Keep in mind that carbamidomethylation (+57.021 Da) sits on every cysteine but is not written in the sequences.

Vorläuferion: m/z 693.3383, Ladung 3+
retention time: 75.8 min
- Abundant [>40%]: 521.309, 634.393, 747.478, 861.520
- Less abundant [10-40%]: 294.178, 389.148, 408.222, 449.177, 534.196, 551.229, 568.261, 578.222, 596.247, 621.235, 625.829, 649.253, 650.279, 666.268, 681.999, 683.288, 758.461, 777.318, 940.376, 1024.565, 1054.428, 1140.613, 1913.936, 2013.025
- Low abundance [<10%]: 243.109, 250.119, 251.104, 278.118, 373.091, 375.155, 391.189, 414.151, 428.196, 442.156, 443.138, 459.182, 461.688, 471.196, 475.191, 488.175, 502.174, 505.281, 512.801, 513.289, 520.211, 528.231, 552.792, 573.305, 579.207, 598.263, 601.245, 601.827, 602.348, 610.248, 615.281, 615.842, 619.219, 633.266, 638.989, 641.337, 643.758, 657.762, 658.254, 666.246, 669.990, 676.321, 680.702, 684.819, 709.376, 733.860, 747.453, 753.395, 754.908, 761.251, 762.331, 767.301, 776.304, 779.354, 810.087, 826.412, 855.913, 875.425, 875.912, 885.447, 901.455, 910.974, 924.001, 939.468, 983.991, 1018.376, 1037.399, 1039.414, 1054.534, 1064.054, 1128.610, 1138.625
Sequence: YNGNFSEQNYNLLLNFK (0.99)
Formula: C95H136N24O29; Explained intensity: 43%; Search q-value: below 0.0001; Protein's organism: Flavobacterium johnsoniae; Neutral mass: 2076.993 Da; Residues whose order the peaks leave open: Y1-N2, G3-N4, E7-Q8, F16-K17
Interpreted peaks:
243.109,internal QN
250.119,a2
278.118,b2
294.178,y2
408.222,y3
449.177,b4
459.182,internal SEQN
512.801,y8^2+
521.309,y4
596.247,b5
634.393,y5
666.246,b6-17
683.288,b6
747.478,y6
861.520,y7
940.376,b8
1024.565,y8
1037.399,b9-17
1054.428,b9
1138.625,y9

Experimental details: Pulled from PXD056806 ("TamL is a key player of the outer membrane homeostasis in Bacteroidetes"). Species of origin: Flavobacterium johnsoniae. The protein sample was treated with trypsin for digestion. Instrument for these spectra: timsTOF Pro.